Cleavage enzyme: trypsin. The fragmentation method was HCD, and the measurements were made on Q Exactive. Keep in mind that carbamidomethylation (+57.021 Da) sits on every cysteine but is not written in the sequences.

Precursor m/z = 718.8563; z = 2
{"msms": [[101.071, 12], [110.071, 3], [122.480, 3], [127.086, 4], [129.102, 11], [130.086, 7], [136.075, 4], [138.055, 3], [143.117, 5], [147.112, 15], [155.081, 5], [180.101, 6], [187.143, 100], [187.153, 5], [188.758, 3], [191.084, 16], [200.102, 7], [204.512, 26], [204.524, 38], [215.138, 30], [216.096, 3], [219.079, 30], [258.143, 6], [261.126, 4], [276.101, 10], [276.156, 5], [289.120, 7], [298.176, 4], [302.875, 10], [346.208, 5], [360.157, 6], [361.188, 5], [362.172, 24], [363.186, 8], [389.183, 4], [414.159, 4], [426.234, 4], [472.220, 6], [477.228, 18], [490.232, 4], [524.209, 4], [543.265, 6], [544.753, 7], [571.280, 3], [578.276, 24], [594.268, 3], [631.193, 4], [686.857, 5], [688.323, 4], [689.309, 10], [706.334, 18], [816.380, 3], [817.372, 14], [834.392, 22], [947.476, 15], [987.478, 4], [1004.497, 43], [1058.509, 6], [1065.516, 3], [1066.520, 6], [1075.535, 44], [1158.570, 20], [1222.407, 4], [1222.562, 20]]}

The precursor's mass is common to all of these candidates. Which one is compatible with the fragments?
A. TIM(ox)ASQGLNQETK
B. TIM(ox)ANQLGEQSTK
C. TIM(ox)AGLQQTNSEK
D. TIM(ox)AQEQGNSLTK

Answer: C

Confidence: confident, 99%
Peak labels: y1 at 147.112, y2 at 276.156, y3 at 363.186, y4 at 477.228, y5 at 578.276, y6 at 706.334, y7 at 834.392, y8 at 947.476, y9 at 1004.497, y10 at 1075.535, y11 at 1222.562, b2 at 215.138, b3 at 362.172, b5 at 490.232, y1-H2O at 129.102, y1-NH3 at 130.086, y2-H2O at 258.143, y6-H2O at 688.323, y6-NH3 at 689.309, y7-H2O at 816.380, y7-NH3 at 817.372, y9-NH3 at 987.478, y10-NH3 at 1058.509, y11-CH4SO at 1158.570, b3-CH4SO at 298.176, b5-CH4SO at 426.234, b5-H2O at 472.220, a2 at 187.143, p-CH4SO(2+) at 686.857, int(M(ox)A-CO) at 191.084, int(TN) at 216.096, int(M(ox)A) at 219.079, int(IM(ox)) at 261.126, int(M(ox)AG) at 276.101, int(IM(ox)AG) at 389.183, immonium Q at 101.071